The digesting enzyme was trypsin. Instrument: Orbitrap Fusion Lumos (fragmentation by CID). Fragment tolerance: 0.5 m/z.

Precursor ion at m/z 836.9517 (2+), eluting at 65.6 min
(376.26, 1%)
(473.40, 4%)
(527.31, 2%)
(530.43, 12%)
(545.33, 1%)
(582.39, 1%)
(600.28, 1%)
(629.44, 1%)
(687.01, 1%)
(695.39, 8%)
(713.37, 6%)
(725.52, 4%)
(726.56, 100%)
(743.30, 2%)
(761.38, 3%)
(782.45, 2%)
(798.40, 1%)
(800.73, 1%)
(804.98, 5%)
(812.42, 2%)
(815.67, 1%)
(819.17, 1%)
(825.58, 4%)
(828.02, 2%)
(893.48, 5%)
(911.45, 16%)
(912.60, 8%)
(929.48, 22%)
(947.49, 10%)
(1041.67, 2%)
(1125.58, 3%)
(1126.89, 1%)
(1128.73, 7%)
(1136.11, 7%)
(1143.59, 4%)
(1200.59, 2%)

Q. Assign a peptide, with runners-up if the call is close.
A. SAADSISESVPVGPK(tmt)
ID confidence: 99%
Other possibilities: none in contention

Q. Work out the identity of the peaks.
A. y2 = 473.40, b6-H2O = 527.31, y3 = 530.43, b6 = 545.33, y4 = 629.44, y5 = 726.56, b8-H2O = 743.30, b8 = 761.38, y6 = 825.58, parent-H2O 2+ = 828.02, y7 = 912.60, b10-H2O = 929.48, b10 = 947.49, y8 = 1041.67, b12-H2O = 1125.58, y9 = 1128.73, b12 = 1143.59, b13 = 1200.59

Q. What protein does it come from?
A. Ubiquitin carboxyl-terminal hydrolase 5 (USP5, P45974), residues 779 to 793.

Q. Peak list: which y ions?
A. y2, y3, y4, y5, y6, y7, y8 and y9.